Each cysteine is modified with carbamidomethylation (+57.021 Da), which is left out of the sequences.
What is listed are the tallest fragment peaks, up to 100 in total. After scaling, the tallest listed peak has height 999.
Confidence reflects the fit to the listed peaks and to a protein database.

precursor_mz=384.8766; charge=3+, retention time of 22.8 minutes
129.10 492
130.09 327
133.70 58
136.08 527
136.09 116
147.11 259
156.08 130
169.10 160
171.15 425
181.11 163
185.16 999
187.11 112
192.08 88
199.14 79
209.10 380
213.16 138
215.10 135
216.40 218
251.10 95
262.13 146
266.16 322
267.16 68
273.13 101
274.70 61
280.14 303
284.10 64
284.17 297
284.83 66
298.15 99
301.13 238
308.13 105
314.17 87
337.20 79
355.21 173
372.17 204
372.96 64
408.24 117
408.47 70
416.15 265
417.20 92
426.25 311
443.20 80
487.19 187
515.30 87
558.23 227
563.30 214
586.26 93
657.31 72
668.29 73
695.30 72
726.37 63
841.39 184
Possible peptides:
1. LVVDYHAAHK (firm)
Precursor error: -0.7 ppm; Intensity explained: 59%; Cleavages seen: 8 of 9; Species: Proteus mirabilis; Measured neutral mass: 1151.608 Da
What each peak is: y(1)-18 at 129.10; y(1)-17 at 130.09; imm. Y at 136.08; y(1) at 147.11; a(2) at 185.16; b(2) at 213.16; y(2)-18 at 266.16; internal HAA at 280.14; y(2) at 284.17; internal VVD at 314.17; y(3) at 355.21; internal YHA at 372.17; y(4)-18 at 408.24; internal DYH at 416.15; internal HAAH at 417.20; y(4) at 426.25; internal YHAA at 443.20; internal DYHA at 487.19; y(5) at 563.30; y(6) at 726.37; y(7) at 841.39

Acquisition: The study's record names Candida albicans and Proteus mirabilis HI4320. The study asks why coinfection of enterocytes with Candida albicans and Proteus mirabilis causes more host cell damage than either microbe alone. For proteomics, P. mirabilis was grown in plain cell culture medium (KBM) or in Candida-conditioned KBM (CCM) for 5 h. Bacterial pellets (proteome) and supernatants (secretome) were analysed to compare hemolysin HpmA abundance. Recorded for this sample: strain: HI4320; medium: KBM cell culture medium; treatment: none (unconditioned medium); time: 5 h. Protease used: trypsin. The data come from Q Exactive HF.